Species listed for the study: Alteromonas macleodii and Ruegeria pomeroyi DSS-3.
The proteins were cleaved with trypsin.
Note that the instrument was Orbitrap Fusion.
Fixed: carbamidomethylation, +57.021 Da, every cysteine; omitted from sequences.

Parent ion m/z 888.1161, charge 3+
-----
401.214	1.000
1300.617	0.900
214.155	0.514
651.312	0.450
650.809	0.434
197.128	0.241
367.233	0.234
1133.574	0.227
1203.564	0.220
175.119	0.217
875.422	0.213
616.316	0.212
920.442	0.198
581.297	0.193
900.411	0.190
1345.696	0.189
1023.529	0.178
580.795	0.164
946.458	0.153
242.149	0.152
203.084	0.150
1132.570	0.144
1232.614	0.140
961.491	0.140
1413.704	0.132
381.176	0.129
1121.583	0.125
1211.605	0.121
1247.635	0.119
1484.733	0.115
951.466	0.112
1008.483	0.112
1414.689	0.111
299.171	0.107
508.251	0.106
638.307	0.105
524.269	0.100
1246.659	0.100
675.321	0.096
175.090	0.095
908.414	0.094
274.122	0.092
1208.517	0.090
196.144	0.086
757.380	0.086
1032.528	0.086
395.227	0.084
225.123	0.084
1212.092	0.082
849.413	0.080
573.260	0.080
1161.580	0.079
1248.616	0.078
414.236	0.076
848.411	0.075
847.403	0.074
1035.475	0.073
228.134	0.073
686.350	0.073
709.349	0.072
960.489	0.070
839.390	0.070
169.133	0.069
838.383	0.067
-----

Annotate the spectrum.
401.214: y3; 1300.617: y12; 214.155: a2; 651.312: y12^2 iso1; 650.809: y12^2; 1203.564: y11; 175.119: y1; 616.316: b12-18^2; 920.442: y8; 581.297: b11-18^2 iso1; 1345.696: b13-17; 1023.529: b10-18; 580.795: b11-18^2; 242.149: b2; 1232.614: b12-17; 1413.704: y13; 381.176: internal PPAD; 1484.733: y14; 299.171: b3; 524.269: b5-17; 757.380: y7; 395.227: b4-17; 225.123: b2-17; 573.260: y5; 1161.580: b11-17; 1035.475: y9; 228.134: internal LN; 686.350: y6

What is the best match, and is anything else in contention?
QIGIEALNAMHALPPADYALGDPER
Estimated probability: 0.99
Alternatives: none close
Likely also present: MAASAADVINLDLEDSVAPSDKDSAR (3+, m/z 887.76): 203.084: b2; 274.122: b3; 875.422: y8; 946.458: y9; 1414.689: b14